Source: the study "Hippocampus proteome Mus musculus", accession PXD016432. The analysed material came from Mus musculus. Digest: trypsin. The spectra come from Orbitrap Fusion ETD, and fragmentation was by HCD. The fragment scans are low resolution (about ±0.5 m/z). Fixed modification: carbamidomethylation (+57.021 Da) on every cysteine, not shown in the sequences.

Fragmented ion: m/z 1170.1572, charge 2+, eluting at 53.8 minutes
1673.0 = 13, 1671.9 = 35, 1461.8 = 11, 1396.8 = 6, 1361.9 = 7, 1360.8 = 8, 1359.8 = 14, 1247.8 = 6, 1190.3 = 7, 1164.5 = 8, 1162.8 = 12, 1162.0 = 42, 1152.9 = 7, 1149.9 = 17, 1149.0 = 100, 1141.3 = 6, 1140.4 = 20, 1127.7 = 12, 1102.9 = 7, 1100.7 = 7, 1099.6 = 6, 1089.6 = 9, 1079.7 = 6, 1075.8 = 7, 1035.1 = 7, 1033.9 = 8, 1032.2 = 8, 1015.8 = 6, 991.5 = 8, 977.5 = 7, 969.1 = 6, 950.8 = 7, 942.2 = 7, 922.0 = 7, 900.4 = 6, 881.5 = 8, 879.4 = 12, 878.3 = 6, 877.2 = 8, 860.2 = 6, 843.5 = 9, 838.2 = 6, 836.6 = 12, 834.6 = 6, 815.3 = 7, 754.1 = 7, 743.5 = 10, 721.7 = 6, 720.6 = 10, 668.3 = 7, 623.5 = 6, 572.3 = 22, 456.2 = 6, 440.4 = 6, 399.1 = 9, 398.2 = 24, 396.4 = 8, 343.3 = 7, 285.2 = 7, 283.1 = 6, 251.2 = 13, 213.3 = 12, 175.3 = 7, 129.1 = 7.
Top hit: LVINGK[+43.0058]PITIFQERDPTNIK, possible, 60%; [+43.0058]-LVINGKPITIFQERDPTNIK, unlikely, 25%
Same sequence; the site is what is uncertain.
Observed mass: 2338.300 Da
Ions assigned under the best match: y1-H2O at 129.1; b2 at 213.3; b4 at 440.4; y5 at 572.3; b6 at 668.3; y14²⁺ at 836.6; y7 at 843.5; y15²⁺ at 922.0; y16²⁺ at 950.8; b10-NH3 at 1075.8; y9 at 1100.7; y10 at 1247.8; y12 at 1461.8; y14 at 1671.9; y14 13C at 1673.0